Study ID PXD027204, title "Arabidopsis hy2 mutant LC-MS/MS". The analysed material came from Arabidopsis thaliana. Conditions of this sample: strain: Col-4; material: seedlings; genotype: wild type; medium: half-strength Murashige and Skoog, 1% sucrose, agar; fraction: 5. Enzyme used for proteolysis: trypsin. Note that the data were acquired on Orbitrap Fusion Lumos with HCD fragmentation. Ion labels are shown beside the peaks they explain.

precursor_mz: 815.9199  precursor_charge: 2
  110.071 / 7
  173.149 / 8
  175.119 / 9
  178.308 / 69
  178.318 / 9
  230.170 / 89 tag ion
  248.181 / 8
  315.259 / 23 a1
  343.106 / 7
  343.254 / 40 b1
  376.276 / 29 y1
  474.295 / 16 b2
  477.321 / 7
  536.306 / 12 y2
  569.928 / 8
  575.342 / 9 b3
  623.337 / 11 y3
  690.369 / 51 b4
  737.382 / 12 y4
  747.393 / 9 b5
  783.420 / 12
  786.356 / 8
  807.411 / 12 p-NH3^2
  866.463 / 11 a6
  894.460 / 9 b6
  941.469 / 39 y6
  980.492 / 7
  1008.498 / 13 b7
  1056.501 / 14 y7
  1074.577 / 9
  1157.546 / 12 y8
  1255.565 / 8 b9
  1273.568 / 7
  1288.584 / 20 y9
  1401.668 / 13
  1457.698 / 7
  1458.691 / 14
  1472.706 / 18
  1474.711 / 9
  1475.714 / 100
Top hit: [TMT6plex]-LMTDGFNSC[Carbamidomethyl]K[TMT6plex]
Certainty: confident, 99%
PTMs: a TMT 6/10/11-plex tag on the N-terminus, carbamidomethylation on C9 and a TMT 6/10/11-plex tag on K10; Chemical formula: C64[13C]8H117N15[15N]2O21S2; Monoisotopic mass: 1629.8260 Da; Precursor mass error: -0.5 ppm; Explained intensity: 56%; Source protein: Glutamate--glyoxylate aminotransferase 1 (GGAT1, Q9LR30); Residues: 369-378; Order not fixed by the main ion series: none